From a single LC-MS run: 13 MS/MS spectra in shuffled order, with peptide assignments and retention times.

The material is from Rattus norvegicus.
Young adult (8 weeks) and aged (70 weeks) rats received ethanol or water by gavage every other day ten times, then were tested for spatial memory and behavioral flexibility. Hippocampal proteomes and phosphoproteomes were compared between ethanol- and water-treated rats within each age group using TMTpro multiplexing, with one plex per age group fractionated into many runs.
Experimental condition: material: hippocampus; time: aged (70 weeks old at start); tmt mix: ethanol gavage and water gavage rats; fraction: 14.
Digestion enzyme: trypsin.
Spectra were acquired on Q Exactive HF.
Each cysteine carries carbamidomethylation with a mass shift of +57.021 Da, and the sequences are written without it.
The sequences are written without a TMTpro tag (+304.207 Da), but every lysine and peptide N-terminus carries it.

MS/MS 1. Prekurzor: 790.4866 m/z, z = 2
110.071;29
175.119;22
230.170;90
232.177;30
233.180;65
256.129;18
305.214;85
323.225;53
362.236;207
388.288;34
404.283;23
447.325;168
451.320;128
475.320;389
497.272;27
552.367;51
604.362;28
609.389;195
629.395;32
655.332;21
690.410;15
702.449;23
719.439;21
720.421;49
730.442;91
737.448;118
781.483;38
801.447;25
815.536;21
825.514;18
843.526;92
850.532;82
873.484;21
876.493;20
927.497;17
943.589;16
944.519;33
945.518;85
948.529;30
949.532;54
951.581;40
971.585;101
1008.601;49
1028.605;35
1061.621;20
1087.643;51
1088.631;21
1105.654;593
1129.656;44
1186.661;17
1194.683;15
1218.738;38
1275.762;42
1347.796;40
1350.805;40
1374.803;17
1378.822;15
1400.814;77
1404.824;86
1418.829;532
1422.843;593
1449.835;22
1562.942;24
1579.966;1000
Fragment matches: 1579.966 (precursor+) | 1105.654 (y8+) | 475.320 (b2+) | 362.236 (b1+) | 609.389 (y3+) | 447.325 (a2+) | 451.320 (y1+) | 737.448 (y4+) | 971.585 (b7+) | 843.526 (b6+) | 730.442 (b5+) | 305.214 (tag ion) | 850.532 (y5+) | 552.367 (y2+) | 1087.643 (y8-H2O+) | 1008.601 (y7+) | 720.421 (y4-NH3+) | 1129.656 (b9+) | 951.581 (y6+) | 781.483 (precursor-H2O++) | 1218.738 (y9+) | 1028.605 (b8+) | 629.395 (b4+) | 497.272 (int(PGTLQ)) | 702.449 (a5+) | 719.439 (y4-H2O+) | 1088.631 (y8-NH3+) | 815.536 (a6+) | 256.129 (int(PGT)) | 825.514 (b6-H2O+) | 943.589 (a7+)
Proposed sequence: GLPGTLQGTK (confidence 99%)
Retention time: 55.3 min

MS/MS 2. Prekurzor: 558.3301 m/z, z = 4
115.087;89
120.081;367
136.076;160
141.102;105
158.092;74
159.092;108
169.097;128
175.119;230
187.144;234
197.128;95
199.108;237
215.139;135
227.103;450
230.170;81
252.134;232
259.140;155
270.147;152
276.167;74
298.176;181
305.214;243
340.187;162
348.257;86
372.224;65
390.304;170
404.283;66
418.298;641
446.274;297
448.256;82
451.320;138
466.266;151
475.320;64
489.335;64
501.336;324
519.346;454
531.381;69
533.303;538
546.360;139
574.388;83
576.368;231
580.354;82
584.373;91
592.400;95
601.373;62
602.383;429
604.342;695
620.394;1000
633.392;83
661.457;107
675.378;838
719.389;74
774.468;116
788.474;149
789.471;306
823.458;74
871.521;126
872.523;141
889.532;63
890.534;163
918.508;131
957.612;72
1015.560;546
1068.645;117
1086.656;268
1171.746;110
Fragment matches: 620.394 (b3+) | 675.378 (y7+) | 604.342 (y6+) | 418.298 (b1+) | 533.303 (y5+) | 519.346 (b2+) | 227.103 (int(PE)) | 602.383 (b3-H2O+) | 501.336 (b2-H2O+) | 446.274 (y4+) | 305.214 (tag ion) | 199.108 (int(TP)) | 187.144 (int(TL-CO)) | 252.134 (int(TPA-H2O)) | 175.119 (y1+) | 390.304 (a1+) | 340.187 (int(LPE)) | 259.140 (y2-NH3+) | 270.147 (int(TPA)) | 872.523 (b6-H2O+ M+1) | 215.139 (int(TL)) | 169.097 (int(PA)) | 871.521 (b6-H2O+) | 141.102 (int(PA-CO)) | 197.128 (int(TL-H2O)) | 592.400 (a3+) | 276.167 (y2+) | 158.092 (y1-NH3+) | 372.224 (y3-NH3+) | 889.532 (b6+)
Proposed sequence: LTTPATLTLPEIAASGLTR (confidence 99%)
Retention time: 94.9 min

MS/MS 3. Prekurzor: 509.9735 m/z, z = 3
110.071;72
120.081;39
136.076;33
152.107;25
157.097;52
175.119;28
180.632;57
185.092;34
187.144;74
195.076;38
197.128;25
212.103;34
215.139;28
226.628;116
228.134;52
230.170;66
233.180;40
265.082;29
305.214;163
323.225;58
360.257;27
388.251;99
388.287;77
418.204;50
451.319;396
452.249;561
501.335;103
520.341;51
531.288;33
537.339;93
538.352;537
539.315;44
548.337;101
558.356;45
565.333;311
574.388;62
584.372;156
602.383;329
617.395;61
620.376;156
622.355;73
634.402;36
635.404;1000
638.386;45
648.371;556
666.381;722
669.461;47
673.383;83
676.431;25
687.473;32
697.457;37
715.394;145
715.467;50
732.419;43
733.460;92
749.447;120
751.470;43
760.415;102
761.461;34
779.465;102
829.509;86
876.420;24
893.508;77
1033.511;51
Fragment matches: 635.404 (y3+) | 666.381 (b3+) | 452.249 (b1+) | 648.371 (b3-H2O+) | 538.352 (y2+) | 451.319 (y1+) | 602.383 (b3-CH4SO+) | 565.333 (b2+) | 305.214 (tag ion) | 749.447 (y4+) | 501.335 (b2-CH4SO+) | 779.465 (b4+) | 537.339 (a2+) | 829.509 (b5-CH4SO+) | 893.508 (b5+) | 187.144 (int(LT-CO)) | 617.395 (y3-H2O+) | 157.097 (int(PS-CO)) | 228.134 (int(IN)) | 520.341 (y2-H2O+) | 715.467 (b4-CH4SO+) | 638.386 (a3+) | 732.419 (y4-NH3+) | 751.470 (a4+) | 761.461 (b4-H2O+) | 212.103 (int(NP)) | 185.092 (int(PS)) | 215.139 (int(LT)) | 197.128 (int(LT-H2O))
Proposed sequence: M(ox)LTINPSK (confidence 99%)
Retention time: 53.7 min

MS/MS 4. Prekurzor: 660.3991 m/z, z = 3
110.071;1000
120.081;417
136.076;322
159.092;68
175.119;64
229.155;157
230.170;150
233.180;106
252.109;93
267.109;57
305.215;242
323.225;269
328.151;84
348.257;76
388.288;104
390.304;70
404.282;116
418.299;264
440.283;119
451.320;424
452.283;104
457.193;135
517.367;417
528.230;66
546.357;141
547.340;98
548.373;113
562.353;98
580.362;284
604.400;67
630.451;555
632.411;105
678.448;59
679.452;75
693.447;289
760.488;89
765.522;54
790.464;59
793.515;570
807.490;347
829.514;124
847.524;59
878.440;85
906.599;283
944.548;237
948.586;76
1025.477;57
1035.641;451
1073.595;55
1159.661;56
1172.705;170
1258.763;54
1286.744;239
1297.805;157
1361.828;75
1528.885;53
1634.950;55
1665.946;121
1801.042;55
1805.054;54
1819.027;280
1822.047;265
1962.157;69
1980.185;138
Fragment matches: 110.071 (immonium H) | 793.515 (b4+) | 630.451 (b3+) | 1035.641 (b6+) | 451.320 (y1+) | 517.367 (b2+) | 807.490 (y4+) | 136.076 (immonium Y) | 693.447 (y3+) | 580.362 (y2+) | 906.599 (b5+) | 418.299 (b1+) | 305.215 (tag ion) | 1286.744 (b8+) | 944.548 (y5+) | 1172.705 (b7+) | 562.353 (y2-H2O+) | 252.109 (int(HN)) | 390.304 (a1+) | 790.464 (y4-NH3+) | 267.109 (int(EH)) | 1073.595 (y6+) | 765.522 (a4+)
Proposed sequence: LVIYLEHNLEK (confidence 99%)
Retention time: 82.1 min

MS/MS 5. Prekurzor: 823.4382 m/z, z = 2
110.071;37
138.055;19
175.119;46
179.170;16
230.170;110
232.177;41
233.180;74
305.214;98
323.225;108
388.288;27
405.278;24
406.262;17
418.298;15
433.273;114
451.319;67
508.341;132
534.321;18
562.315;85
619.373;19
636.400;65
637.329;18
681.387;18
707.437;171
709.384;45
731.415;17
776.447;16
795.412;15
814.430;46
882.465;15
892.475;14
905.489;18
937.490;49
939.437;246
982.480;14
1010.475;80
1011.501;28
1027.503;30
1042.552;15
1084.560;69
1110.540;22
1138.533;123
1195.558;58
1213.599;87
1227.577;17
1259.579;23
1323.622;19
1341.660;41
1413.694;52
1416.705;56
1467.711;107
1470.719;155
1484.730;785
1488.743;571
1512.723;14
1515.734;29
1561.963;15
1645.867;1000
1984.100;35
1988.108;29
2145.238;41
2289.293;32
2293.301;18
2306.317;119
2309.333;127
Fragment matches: 1645.867 (precursor+) | 939.437 (b5+) | 707.437 (y4+) | 508.341 (y2+) | 1138.533 (b7+) | 433.273 (b1+) | 305.214 (tag ion) | 1213.599 (y8+) | 562.315 (b2+) | 1010.475 (b6+) | 1084.560 (y7+) | 451.319 (y1+) | 636.400 (y3+) | 1195.558 (b8+) | 937.490 (y6+) | 814.430 (precursor-H2O++) | 709.384 (b3+) | 405.278 (a1+) | 1110.540 (a7+) | 619.373 (y3-NH3+) | 681.387 (a3+) | 534.321 (a2+) | 982.480 (a6+)
Proposed sequence: QEFDDAQGK (confidence 99%)
Retention time: 39.6 min

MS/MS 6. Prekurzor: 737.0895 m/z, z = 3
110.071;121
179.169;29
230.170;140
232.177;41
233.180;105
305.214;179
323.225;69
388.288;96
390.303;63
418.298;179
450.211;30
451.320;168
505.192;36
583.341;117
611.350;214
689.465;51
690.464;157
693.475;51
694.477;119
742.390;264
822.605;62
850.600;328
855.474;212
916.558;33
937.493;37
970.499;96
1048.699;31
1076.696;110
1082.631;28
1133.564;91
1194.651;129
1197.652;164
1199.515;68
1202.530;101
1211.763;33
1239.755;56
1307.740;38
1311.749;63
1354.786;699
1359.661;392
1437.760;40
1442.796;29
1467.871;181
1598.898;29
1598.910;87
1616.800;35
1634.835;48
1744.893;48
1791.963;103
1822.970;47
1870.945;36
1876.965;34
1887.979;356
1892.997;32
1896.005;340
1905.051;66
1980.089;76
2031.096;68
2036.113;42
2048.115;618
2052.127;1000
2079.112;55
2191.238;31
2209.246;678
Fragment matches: 1354.786 (b6+) | 2209.246 (precursor+) | 1359.661 (y8+) | 850.600 (b2+) | 742.390 (y3+) | 611.350 (y2+) | 855.474 (y4+) | 1467.871 (b7+) | 418.298 (b1+) | 305.214 (tag ion) | 451.320 (y1+) | 1076.696 (b4+) | 1791.963 (y9+) | 970.499 (y5+) | 1133.564 (y6+) | 1598.910 (b8+) | 390.303 (a1+) | 822.605 (a2+) | 1239.755 (b5+) | 505.192 (int(PEYD)) | 1211.763 (a5+) | 1048.699 (a4+)
Proposed sequence: LKPEYDIMCK (confidence 99%)
Retention time: 63.8 min

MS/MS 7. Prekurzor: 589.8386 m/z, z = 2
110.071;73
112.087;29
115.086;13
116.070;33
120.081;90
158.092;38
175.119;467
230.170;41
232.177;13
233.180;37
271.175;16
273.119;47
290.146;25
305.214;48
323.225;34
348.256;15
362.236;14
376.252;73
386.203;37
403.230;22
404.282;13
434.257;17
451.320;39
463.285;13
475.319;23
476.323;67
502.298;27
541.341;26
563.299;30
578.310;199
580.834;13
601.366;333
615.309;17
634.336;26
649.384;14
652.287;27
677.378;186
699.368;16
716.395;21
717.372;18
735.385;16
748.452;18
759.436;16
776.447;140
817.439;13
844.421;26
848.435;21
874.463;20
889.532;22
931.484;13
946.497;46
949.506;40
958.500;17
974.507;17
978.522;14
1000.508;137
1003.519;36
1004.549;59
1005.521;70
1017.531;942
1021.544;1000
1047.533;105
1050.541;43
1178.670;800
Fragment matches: 1178.670 (precursor+) | 175.119 (y1+) | 601.366 (y5+) | 578.310 (b3+) | 677.378 (b4+) | 776.447 (b5+) | 1004.549 (b7+) | 305.214 (tag ion) | 273.119 (y2-NH3+) | 158.092 (y1-NH3+) | 386.203 (y3-NH3+) | 112.087 (immonium R-NH3) | 502.298 (y4+) | 290.146 (y2+) | 403.230 (y3+) | 889.532 (b6+) | 716.395 (y6+) | 748.452 (a5+) | 699.368 (y6-NH3+) | 362.236 (b1+) | 649.384 (a4+) | 580.834 (precursor-H2O++) | 463.285 (b2+) | 817.439 (y7+)
Proposed sequence: GTDVVLDR (confidence 99%)
Retention time: 40.9 min

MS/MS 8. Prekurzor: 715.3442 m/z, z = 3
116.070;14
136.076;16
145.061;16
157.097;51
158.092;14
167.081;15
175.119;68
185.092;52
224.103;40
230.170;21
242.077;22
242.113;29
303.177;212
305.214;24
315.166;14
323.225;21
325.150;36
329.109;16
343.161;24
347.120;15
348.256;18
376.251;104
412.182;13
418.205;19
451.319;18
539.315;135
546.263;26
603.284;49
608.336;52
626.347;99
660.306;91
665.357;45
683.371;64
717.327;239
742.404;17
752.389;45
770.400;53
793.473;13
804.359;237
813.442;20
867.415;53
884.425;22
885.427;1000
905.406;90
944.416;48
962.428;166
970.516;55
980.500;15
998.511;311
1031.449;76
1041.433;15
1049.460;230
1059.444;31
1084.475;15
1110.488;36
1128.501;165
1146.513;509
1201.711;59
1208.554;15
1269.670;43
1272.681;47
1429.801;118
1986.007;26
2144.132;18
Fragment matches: 885.427 (b6+) | 1146.513 (y14+) | 998.511 (b7+) | 717.327 (y9+) | 804.359 (y10+) | 1049.460 (y13+) | 303.177 (y3+) | 962.428 (y12+) | 1128.501 (y14-H2O+) | 539.315 (b2+) | 376.251 (b1+) | 626.347 (b3+) | 660.306 (y8+) | 905.406 (y11+) | 1031.449 (y13-H2O+) | 175.119 (y1+) | 683.371 (b4+) | 970.516 (a7+) | 770.400 (b5+) | 867.415 (b6-H2O+) | 608.336 (b3-H2O+) | 185.092 (int(PS)) | 157.097 (int(PS-CO)) | 603.284 (y7+) | 944.416 (y12-H2O+) | 752.389 (b5-H2O+) | 665.357 (b4-H2O+) | 224.103 (int(PSG-H2O)) | 242.113 (int(PSG)) | 546.263 (y6+) | 305.214 (tag ion) | 343.161 (int(PSGT)) | 418.205 (y4+) | 348.256 (a1+) | 742.404 (a5+) | 145.061 (int(SG)) | 136.076 (immonium Y) | 167.081 (int(PS-H2O)) | 347.120 (int(SGSD)) | 980.500 (b7-H2O+) | 158.092 (y1-NH3+)
Proposed sequence: AYSGSDLPSGTSGGGGADGAR (confidence 99%)
Retention time: 38.1 min

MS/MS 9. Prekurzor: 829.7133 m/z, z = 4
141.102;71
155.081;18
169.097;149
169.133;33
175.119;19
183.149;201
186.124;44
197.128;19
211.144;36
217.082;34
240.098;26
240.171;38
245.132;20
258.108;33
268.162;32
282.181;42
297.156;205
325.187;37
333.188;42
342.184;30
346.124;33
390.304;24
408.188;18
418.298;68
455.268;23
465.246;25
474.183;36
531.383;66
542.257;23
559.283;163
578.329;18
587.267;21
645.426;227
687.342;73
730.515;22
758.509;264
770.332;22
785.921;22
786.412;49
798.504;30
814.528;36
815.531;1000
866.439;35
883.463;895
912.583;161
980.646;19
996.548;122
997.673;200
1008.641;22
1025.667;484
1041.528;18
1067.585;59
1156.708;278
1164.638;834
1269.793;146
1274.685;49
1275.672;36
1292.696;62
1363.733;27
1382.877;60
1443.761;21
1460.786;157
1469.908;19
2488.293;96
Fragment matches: 815.531 (b5+) | 883.463 (y8+) | 1164.638 (y11+) | 1025.667 (b7+) | 1156.708 (b8+) | 758.509 (b4+) | 645.426 (b3+) | 297.156 (int(QPA)) | 183.149 (int(PI-CO)) | 997.673 (a7+) | 559.283 (y5+) | 912.583 (b6+) | 1460.786 (y14+) | 169.097 (int(PA)) | 1269.793 (b9+) | 996.548 (y9+) | 687.342 (y6+) | 141.102 (int(PA-CO)) | 418.298 (b1+) | 531.383 (b2+) | 1292.696 (y12+) | 1382.877 (b10+) | 1067.585 (y10+) | 1274.685 (y12-H2O+) | 786.412 (y7+) | 333.188 (y3+) | 282.181 (int(PAL)) | 325.187 (int(PVQ)) | 474.183 (int(SEEQ)) | 1275.672 (y12-NH3+) | 211.144 (int(PI)) | 866.439 (y8-NH3+) | 217.082 (int(SE)) | 169.133 (int(PV-CO)) | 346.124 (int(SEE)) | 258.108 (int(EQ)) | 798.504 (b5-NH3+) | 342.184 (int(PIM)) | 1363.733 (y13+) | 240.098 (int(EQ-H2O)) | 465.246 (int(PAQPA)) | 390.304 (a1+) | 542.257 (y5-NH3+) | 455.268 (int(PIML)) | 1008.641 (b7-NH3+) | 785.921 (y15-H2O++) | 730.515 (a4+) | 1443.761 (y14-NH3+) | 245.132 (int(IM)) | 197.128 (int(PV)) | 1469.908 (b11+) | 175.119 (y1+) | 578.329 (int(PAQPAL)) | 155.081 (int(GP))
Proposed sequence: IINLGPIMLISEEQPAQPALPVQPEGTR (confidence 99%)
Retention time: 103.3 min

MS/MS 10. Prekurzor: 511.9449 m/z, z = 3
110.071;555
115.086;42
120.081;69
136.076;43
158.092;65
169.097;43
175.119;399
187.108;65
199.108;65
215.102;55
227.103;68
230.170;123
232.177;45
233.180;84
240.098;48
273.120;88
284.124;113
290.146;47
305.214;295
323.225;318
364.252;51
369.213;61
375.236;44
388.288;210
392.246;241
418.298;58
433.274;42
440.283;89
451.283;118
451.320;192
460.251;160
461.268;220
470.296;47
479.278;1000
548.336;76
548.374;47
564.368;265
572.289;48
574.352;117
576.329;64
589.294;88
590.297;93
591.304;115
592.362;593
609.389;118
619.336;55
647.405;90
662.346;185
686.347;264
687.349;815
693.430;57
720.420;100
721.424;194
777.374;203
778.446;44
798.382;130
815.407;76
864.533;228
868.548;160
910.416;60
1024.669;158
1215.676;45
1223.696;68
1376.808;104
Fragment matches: 479.278 (b2+) | 592.362 (b3+) | 175.119 (y1+) | 305.214 (tag ion) | 564.368 (a3+) | 686.347 (y6+) | 392.246 (b1+) | 461.268 (b2-H2O+) | 460.251 (y4+) | 451.283 (a2+) | 574.352 (b3-H2O+) | 284.124 (int(PEG)) | 720.420 (b4+) | 273.120 (y2-NH3+) | 589.294 (y5+) | 158.092 (y1-NH3+) | 364.252 (a1+) | 290.146 (y2+)
Proposed sequence: SSLQQPEGIDR (confidence 99%)
Retention time: 36.8 min

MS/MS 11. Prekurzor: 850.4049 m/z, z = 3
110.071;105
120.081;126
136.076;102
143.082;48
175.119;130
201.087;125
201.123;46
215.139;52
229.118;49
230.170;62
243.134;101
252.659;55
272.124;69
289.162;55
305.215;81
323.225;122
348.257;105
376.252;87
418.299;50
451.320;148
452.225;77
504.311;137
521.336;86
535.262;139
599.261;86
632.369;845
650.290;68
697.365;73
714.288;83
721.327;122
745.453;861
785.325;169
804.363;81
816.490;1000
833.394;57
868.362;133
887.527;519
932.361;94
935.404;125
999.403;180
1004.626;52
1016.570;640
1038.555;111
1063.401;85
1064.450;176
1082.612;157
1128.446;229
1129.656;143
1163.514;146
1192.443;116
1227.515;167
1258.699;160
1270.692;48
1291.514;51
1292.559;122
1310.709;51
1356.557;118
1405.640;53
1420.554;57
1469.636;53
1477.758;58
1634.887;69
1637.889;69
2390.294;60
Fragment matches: 816.490 (b5+) | 745.453 (b4+) | 632.369 (b3+) | 1016.570 (b7+) | 887.527 (b6+) | 1128.446 (y9-CH4SO+) | 999.403 (y8-CH4SO+) | 785.325 (y6+) | 1227.515 (y10-CH4SO+) | 1258.699 (b9+) | 1129.656 (b8+) | 535.262 (y4-CH4SO+) | 504.311 (b2+) | 868.362 (y7-CH4SO+) | 175.119 (y1+) | 201.087 (int(AE)) | 721.327 (y6-CH4SO+) | 1356.557 (y11-CH4SO+) | 1192.443 (y9+) | 348.257 (a1+) | 136.076 (immonium Y) | 243.134 (int(EL)) | 932.361 (y7+) | 376.252 (b1+) | 599.261 (y4+) | 1063.401 (y8+) | 714.288 (y5+) | 305.215 (tag ion) | 452.225 (y3+) | 272.124 (int(AAE)) | 650.290 (y5-CH4SO+) | 1420.554 (y11+) | 289.162 (y2+) | 1469.636 (y12-CH4SO+) | 215.139 (int(EL-CO)) | 1291.514 (y10+) | 229.118 (int(EV)) | 143.082 (int(AA)) | 201.123 (int(EV-CO))
Proposed sequence: AQQLAAELEVEMM(ox)ADM(ox)YNR (confidence 95%)
Retention time: 88.8 min

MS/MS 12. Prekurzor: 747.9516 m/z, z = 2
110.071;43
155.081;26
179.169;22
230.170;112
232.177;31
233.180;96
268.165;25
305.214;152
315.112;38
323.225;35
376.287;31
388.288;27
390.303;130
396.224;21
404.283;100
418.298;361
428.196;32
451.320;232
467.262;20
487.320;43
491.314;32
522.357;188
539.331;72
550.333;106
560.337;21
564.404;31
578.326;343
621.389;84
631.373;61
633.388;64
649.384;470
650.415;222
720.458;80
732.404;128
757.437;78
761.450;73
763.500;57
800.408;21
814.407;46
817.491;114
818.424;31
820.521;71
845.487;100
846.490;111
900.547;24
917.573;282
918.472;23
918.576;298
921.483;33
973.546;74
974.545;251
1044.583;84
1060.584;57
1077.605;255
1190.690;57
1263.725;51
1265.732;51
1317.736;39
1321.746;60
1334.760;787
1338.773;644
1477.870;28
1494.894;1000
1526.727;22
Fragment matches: 1494.894 (precursor+) | 418.298 (b1+) | 578.326 (b2+) | 918.576 (y6+ M+1) | 917.573 (y6+) | 1077.605 (y7+) | 451.320 (y1+) | 650.415 (y3+) | 522.357 (y2+) | 305.214 (tag ion) | 390.303 (a1+) | 732.404 (b4+) | 817.491 (a5+) | 550.333 (a2+) | 845.487 (b5+) | 1044.583 (b7+) | 973.546 (b6+) | 820.521 (y5+) | 633.388 (y3-NH3+) | 1060.584 (y7-NH3+) | 763.500 (y4+) | 315.112 (int(CPG)) | 428.196 (int(CPGI)) | 268.165 (int(PGI)) | 900.547 (y6-NH3+) | 396.224 (int(PGIQ)) | 467.262 (int(PGIQA))
Proposed sequence: LCPGIQAK (confidence 99%)
Retention time: 52.8 min

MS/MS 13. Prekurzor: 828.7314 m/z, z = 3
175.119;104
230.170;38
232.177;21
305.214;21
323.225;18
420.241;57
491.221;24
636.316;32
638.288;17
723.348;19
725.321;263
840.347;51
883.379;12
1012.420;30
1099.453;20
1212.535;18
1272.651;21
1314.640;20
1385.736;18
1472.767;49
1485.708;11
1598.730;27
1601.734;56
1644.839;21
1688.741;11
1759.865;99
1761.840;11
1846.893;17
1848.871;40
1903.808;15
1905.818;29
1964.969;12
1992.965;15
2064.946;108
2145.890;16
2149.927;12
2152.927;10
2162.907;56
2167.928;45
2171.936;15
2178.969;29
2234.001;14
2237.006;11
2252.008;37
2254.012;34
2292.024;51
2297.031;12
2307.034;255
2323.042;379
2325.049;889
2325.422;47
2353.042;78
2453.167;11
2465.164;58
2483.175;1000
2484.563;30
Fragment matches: 725.321 (y7+) | 2064.946 (y16+) | 175.119 (y1+) | 1759.865 (b10+) | 420.241 (b1+) | 840.347 (y8+) | 1472.767 (y11+) | 1848.871 (y14+) | 636.316 (b3+) | 1012.420 (b6+) | 491.221 (y5+) | 305.214 (tag ion) | 1272.651 (y9+) | 1644.839 (b9+) | 1099.453 (b7+) | 723.348 (b4+) | 1385.736 (y10+) | 1212.535 (b8+) | 638.288 (y6+) | 1846.893 (b11+) | 883.379 (b5+) | 1761.840 (y13+)
Proposed sequence: DSESCESLKDSFGSGDR (confidence 99%)
Retention time: 46.6 min